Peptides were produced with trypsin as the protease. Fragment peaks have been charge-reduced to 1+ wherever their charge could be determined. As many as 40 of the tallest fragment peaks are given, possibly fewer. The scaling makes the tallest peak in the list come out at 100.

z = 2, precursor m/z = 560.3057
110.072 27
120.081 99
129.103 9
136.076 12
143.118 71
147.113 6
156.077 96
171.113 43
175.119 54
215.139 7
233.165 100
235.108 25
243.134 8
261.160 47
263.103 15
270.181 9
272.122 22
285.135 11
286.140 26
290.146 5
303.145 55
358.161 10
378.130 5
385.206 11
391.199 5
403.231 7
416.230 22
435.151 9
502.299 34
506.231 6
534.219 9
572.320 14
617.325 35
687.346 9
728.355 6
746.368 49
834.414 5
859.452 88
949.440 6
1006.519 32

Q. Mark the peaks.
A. {"y1+ +R": 175.12, "y2+ +D": 290.15, "y3+ +I": 403.23, "y4+ +V": 502.30, "y5+ +D": 617.33, "y6+ +E": 746.37, "y7+ +L": 859.45, "y8+ +F": 1006.52, "b2+ +IF": 261.16, "y6-H2O+": 728.36, "a2+": 233.17, "internal LE-CO": 215.14, "internal LE": 243.13, "internal LED": 358.16, "imm(F)": 120.08}

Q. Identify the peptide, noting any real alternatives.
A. IFLEDVIDR, probability 0.99

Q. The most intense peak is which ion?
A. That peak, m/z 233.165, is a2+: the first 2 residues (IF), charge 1+, minus CO.

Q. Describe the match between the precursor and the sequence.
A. The calculated m/z comes out at 560.3059, for an error of -0.3 ppm.

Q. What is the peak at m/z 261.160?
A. What appears at m/z 261.160 is b2+, namely the first 2 residues (IF), charge 1+.

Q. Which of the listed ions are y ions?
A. y1, y2, y3, y4, y5, y6, y7 and y8.